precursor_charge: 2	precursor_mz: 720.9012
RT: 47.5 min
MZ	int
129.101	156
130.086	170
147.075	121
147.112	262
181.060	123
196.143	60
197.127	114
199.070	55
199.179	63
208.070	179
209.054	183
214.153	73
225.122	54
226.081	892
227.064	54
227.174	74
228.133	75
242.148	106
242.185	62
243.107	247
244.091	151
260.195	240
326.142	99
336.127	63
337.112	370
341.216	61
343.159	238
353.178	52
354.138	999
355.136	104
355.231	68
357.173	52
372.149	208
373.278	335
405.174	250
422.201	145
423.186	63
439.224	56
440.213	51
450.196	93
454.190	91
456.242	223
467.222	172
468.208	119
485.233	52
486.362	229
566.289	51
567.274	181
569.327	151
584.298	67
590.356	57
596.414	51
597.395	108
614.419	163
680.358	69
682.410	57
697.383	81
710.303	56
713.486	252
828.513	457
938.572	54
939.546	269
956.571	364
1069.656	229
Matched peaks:
m/z 129.10: y1-H2O
m/z 130.09: y1-NH3
m/z 147.11: y1
m/z 199.18: internal IL-CO
m/z 214.15: internal QL-CO
m/z 226.08: b2-H2O
m/z 227.06: b2-NH3
m/z 227.17: internal IL
m/z 228.13: internal VQ
m/z 242.15: internal QL
m/z 242.19: y2-H2O
m/z 243.11: internal NQ
m/z 244.09: b2
m/z 260.20: y2
m/z 341.22: internal VQI
m/z 343.16: internal QDV
m/z 354.14: b3-H2O
m/z 355.23: internal QIL
m/z 357.17: internal LQD
m/z 372.15: b3
m/z 373.28: y3
m/z 456.24: internal LQDV
m/z 467.22: b4-H2O
m/z 468.21: b4-NH3
m/z 485.23: b4
m/z 486.36: y4
m/z 590.36: y10-H2O^2+
m/z 597.40: y5-NH3
m/z 614.42: y5
m/z 710.30: b6-H2O
m/z 713.49: y6
m/z 828.51: y7
m/z 939.55: y8-NH3
m/z 956.57: y8
m/z 1069.66: y9
Peptide: ENQLQDVQILLK
Confidence: very high
Modified residues: none; Calculated mass: 1439.7984 Da; Matched intensity: 70%; Cleavages seen: 10 of 11; Source protein: UBX domain-containing protein 2B (UBXN2B, Q14CS0); Protein positions: 136-147

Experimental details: The sample analysed here came from Homo sapiens. Acquired with HCD fragmentation.